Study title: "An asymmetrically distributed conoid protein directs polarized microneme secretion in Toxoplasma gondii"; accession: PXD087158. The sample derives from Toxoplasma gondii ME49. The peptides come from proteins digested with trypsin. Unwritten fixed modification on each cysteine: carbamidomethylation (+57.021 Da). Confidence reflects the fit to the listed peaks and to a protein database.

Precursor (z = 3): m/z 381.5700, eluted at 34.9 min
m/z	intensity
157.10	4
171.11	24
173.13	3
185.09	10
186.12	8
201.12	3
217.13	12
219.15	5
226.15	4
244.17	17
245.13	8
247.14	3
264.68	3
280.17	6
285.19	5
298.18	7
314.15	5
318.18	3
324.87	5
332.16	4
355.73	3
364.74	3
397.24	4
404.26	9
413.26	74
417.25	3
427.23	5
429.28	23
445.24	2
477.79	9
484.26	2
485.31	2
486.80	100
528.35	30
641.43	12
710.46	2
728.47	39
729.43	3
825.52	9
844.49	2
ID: AVFPSIVGKPK
Assignment confidence: 0.99
Modifications: none
Chemical formula: C55H91N13O13
Intensity explained: 97%
Cleavages seen: 7 of 10
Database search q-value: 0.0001
Protein match: Actin (ACT1, P53476)
Location: 30-40
Organism: Toxoplasma gondii
Measured neutral mass: 1141.688 Da
Order not shown by the fragments: A1-V2, G8-K9, P10-K11
Fragment matches:
244.17  y2
429.28  y4
528.35  y5
264.68  y5++
641.43  y6
728.47  y7
364.74  y7++
825.52  y8
413.26  y8++
486.80  y9++
324.87  y9+++
171.11  b2
318.18  b3
226.15  y2-H2O
710.46  y7-H2O
355.73  y7-H2O++
404.26  y8-H2O++
477.79  y9-H2O++
484.26  b5-H2O
157.10  internal VG
173.13  internal SI-CO
185.09  internal PS
186.12  internal GK
201.12  internal SI
217.13  internal FP-CO
219.15  internal VF-CO
245.13  internal FP
247.14  internal VF
280.17  internal PSI-H2O
285.19  internal VGK
298.18  internal PSI
314.15  internal FPS-H2O
332.16  internal FPS
397.24  internal PSIV
445.24  internal FPSI